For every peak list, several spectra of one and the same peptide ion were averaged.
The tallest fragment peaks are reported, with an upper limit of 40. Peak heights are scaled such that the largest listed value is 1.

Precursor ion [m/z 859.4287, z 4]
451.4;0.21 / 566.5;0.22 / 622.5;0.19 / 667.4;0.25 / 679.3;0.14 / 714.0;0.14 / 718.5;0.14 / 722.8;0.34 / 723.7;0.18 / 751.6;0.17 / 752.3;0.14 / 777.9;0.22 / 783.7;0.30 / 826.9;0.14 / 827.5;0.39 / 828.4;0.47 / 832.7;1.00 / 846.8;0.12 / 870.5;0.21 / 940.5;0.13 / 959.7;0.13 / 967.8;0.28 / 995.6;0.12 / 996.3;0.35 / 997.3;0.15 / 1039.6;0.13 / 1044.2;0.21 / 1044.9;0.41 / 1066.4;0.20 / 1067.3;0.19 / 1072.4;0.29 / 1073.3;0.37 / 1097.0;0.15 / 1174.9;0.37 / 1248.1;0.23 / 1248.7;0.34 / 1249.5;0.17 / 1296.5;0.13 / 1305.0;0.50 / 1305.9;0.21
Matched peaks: 451.4: y1 +K[+304.2054]; 566.5: y2 +D; 667.4: y3 +T; 827.5: y4 +C[+57.0215]; 940.5: y5 +I; 967.8: y14++; 996.3: y15++ +G; 1039.6: y16++ +S; 1097.0: y17++ +N; 622.5: b10++; 679.3: b11++ +N; 722.8: b12++ +S; 751.6: b13++ +G; 1174.9: b21++; 1248.1: b22++ +F; 1305.0: b23++ +I
Sequences that fit: {"[+304.2054]-HTGAGILSMANSGPNTN[+0.9840]GSQFFIC[+57.0215]TDK[+304.2054]": "moderate", "[+304.2054]-HTGAGILSMANSGPN[+0.9840]TNGSQFFIC[+57.0215]TDK[+304.2054]": "very weak", "[+304.2054]-HTGAGILSMANSGPNTNGSQ[+0.9840]FFIC[+57.0215]TDK[+304.2054]": "very weak"}

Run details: The sample was sourced from Arabidopsis thaliana. Peptide fragmentation: CID. Fragment tolerance: 0.5 m/z.